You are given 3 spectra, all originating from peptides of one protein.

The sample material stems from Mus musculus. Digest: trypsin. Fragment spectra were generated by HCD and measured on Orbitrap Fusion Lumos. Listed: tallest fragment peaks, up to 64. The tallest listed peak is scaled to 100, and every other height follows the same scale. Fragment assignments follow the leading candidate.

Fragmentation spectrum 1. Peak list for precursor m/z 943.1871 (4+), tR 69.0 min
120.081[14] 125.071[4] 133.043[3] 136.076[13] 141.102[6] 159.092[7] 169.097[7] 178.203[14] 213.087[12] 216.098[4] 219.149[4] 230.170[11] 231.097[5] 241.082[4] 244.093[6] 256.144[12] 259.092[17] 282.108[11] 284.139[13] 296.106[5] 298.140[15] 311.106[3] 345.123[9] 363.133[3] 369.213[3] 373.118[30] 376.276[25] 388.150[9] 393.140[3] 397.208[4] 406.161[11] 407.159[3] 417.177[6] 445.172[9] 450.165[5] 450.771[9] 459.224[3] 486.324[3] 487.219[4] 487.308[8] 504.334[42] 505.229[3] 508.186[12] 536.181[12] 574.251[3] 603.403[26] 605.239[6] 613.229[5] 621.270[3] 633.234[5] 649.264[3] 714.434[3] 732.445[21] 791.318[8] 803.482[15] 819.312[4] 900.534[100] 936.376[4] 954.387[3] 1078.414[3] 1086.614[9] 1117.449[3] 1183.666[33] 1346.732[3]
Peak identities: 376.276 is y1+ +K[TMT6plex], 504.334 is y2+ +Q, 603.403 is y3+ +V, 732.445 is y4+ +E, 803.482 is y5+ +A, 900.534 is y6+ +P, 450.771 is y6++, 1086.614 is y7+ +W, 1183.666 is y8+ +P, 1346.732 is y9+ +Y, 259.092 is b2+ +EE, 406.161 is b3+ +F, 505.229 is b4+ +V, 954.387 is b8+, 1117.449 is b9+ +Y, 486.324 is y2-H2O+, 487.308 is y2-NH3+, 714.434 is y4-H2O+, 241.082 is b2-H2O+, 388.150 is b3-H2O+, 487.219 is b4-H2O+, 574.251 is b5-H2O+, 936.376 is b8-H2O+, 231.097 is a2+, 141.102 is internal PA-CO, 169.097 is internal PA, 213.087 is internal PD, 216.098 is internal SQ, 244.093 is internal DQ, 256.144 is internal PW-CO, 284.139 is internal PW, 298.140 is internal PAE, 311.106 is internal M[Oxidation]Y, 345.123 is internal SQM[Oxidation]-H2O, 363.133 is internal SQM[Oxidation], 373.118 is internal PDC[Carbamidomethyl], 393.140 is internal NYD, 397.208 is internal PAEV, 407.159 is internal YDQ, 450.165 is internal SSQM[Oxidation], 536.181 is internal PDC[Carbamidomethyl]Y, 633.234 is internal PDC[Carbamidomethyl]YP, 819.312 is internal PDC[Carbamidomethyl]YPW, 120.081 is imm(F), 133.043 is imm(C(cam)), 136.076 is imm(Y), 159.092 is imm(W), 230.170 is intact tag
Peptide: EEFVSSQM[Oxidation]YSTNYDQILPDC[Carbamidomethyl]YPWPAEVQK[TMT6plex] (confidence 99%)

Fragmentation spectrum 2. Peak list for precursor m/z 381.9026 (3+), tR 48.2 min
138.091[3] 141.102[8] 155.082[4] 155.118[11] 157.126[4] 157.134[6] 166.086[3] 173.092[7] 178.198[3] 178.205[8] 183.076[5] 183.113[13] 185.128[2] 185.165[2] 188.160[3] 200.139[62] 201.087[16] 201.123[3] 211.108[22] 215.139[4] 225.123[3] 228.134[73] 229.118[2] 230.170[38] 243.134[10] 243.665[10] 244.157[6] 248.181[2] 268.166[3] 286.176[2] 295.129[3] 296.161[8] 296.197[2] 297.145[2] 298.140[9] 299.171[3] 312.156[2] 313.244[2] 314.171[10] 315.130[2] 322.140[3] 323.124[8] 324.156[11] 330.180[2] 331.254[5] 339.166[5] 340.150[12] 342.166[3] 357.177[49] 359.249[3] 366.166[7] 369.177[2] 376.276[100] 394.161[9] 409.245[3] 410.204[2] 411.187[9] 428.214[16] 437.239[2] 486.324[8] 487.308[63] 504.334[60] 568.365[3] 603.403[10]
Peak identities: 376.276 is y1+ +K[TMT6plex], 504.334 is y2+ +Q, 603.403 is y3+ +V, 228.134 is b2+ +NL, 357.177 is b3+ +E, 428.214 is b4+ +A, 359.249 is y1-NH3+, 486.324 is y2-H2O+, 487.308 is y2-NH3+, 244.157 is y2-NH3++, 211.108 is b2-NH3+, 339.166 is b3-H2O+, 340.150 is b3-NH3+, 410.204 is b4-H2O+, 411.187 is b4-NH3+, 200.139 is a2+, 157.134 is internal AI-CO, 173.092 is internal EA-CO, 183.076 is internal EA-H2O, 185.128 is internal AI, 201.087 is internal EA, 215.139 is internal LE-CO, 225.123 is internal LE-H2O, 243.134 is internal LE, 296.161 is internal LEA-H2O, 314.171 is internal LEA, 230.170 is intact tag
Peptide: NLEAIVQK[TMT6plex] (confidence 99%)

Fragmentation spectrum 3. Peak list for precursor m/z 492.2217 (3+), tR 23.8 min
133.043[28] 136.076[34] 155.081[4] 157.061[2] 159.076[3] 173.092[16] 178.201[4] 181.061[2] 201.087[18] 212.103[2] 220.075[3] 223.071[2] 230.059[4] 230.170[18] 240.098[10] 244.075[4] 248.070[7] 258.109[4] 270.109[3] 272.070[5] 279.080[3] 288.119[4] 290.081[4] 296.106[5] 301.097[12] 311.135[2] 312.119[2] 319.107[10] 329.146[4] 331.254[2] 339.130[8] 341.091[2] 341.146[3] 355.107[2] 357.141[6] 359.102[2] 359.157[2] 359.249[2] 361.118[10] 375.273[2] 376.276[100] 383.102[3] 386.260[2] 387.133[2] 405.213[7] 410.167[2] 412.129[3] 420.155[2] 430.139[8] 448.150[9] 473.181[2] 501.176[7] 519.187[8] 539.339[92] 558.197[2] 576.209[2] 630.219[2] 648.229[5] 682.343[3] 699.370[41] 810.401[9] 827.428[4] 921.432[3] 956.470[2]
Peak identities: 376.276 is y1+ +K[TMT6plex], 539.339 is y2+ +Y, 699.370 is y3+ +C[Carbamidomethyl], 827.428 is y4+ +Q, 956.470 is y5+ +E, 201.087 is b2+ +AE, 361.118 is b3+ +C[Carbamidomethyl], 448.150 is b4+ +S, 519.187 is b5+ +A, 648.229 is b6+ +E, 359.249 is y1-NH3+, 682.343 is y3-NH3+, 810.401 is y4-NH3+, 430.139 is b4-H2O+, 501.176 is b5-H2O+, 630.219 is b6-H2O+, 173.092 is a2+, 420.155 is a4+, 159.076 is internal SA, 220.075 is internal C[Carbamidomethyl]S-CO, 230.059 is internal C[Carbamidomethyl]S-H2O, 240.098 is internal EQ-H2O, 248.070 is internal C[Carbamidomethyl]S, 258.109 is internal EQ, 270.109 is internal SAE-H2O, 272.070 is internal EC[Carbamidomethyl]-H2O, 288.119 is internal SAE, 290.081 is internal EC[Carbamidomethyl], 301.097 is internal C[Carbamidomethyl]SA-H2O, 311.135 is internal AEQ-H2O, 319.107 is internal C[Carbamidomethyl]SA, 329.146 is internal AEQ, 133.043 is imm(C(cam)), 136.076 is imm(Y), 230.170 is intact tag
Peptide: AEC[Carbamidomethyl]SAEQC[Carbamidomethyl]YK[TMT6plex] (confidence 99%)

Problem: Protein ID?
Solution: NADP-dependent malic enzyme (Me1, P06801).

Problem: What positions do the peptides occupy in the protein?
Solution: NLEAIVQK (363-370), AECSAEQCYK (413-422), EEFVSSQMYSTNYDQILPDCYPWPAEVQK (537-565).

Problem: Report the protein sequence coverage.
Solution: Coverage: 47 of 572 residues, 8%.